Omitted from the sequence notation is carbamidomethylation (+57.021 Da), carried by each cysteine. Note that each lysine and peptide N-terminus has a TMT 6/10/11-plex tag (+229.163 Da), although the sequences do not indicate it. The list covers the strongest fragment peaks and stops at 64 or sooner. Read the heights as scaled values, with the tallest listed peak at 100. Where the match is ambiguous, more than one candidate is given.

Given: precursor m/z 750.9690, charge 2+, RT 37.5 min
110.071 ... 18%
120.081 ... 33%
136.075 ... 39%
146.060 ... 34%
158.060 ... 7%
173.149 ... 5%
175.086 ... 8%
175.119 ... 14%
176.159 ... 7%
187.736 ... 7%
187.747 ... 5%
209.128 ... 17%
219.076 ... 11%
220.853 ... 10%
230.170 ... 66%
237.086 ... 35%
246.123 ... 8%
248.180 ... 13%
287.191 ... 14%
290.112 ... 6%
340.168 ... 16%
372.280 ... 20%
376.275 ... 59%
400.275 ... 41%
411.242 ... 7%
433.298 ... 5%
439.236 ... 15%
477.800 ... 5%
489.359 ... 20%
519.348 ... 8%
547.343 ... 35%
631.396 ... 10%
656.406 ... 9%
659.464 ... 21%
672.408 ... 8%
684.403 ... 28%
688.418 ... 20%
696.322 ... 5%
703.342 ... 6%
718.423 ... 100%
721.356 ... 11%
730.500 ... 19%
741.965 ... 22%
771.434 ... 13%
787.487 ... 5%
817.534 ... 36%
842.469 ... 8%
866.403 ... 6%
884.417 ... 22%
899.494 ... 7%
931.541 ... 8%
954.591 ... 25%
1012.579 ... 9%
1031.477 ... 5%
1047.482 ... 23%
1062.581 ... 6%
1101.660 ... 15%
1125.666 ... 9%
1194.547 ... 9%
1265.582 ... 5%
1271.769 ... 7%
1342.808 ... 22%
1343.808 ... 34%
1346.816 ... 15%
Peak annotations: y1 +K = 376.275, y2 +L = 489.359, y4 +GL = 659.464, y5 +A = 730.500, y6 +S = 817.534, y7 +H = 954.591, y7++ = 477.800, y8 +F = 1101.660, b1 +G = 287.191, b2 +I = 400.275, b3 +F = 547.343, b4 +H = 684.403, b5 +S = 771.434, b6 +A = 842.469, b7 +G = 899.494, b8 +L = 1012.579, b9 +L = 1125.666, a2 = 372.280, a3 = 519.348, a4 = 656.406, parent-H2O++ = 741.965, imm(H) = 110.071, imm(F) = 120.081, tag ion = 230.170
Interpretation: GIFHSAGLLK
P(correct): 99%
Alternative assignments: n/a
PTMs: only the fixed ones
Elemental formula: C65[13C]8H119N15[15N]2O16
Precursor error: +0.3 ppm
Share of listed intensity explained: 48%
Bond coverage: 9 of 9
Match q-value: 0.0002
Protein match: Anti-sigma factor antagonist (DQK91_01425, A0A6P1ZM65)
Organism: Oceanidesulfovibrio marinus
Observed mass: 1499.923 Da

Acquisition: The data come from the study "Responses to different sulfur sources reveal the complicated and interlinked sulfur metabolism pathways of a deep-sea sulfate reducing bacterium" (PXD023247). Sample source (organism): Oceanidesulfovibrio marinus. Sample details: run type: fraction series; strain: CS1; material: cells. Peptides were generated by digestion with trypsin. The mass spectrometer used was Q Exactive Plus, with HCD as the fragmentation method.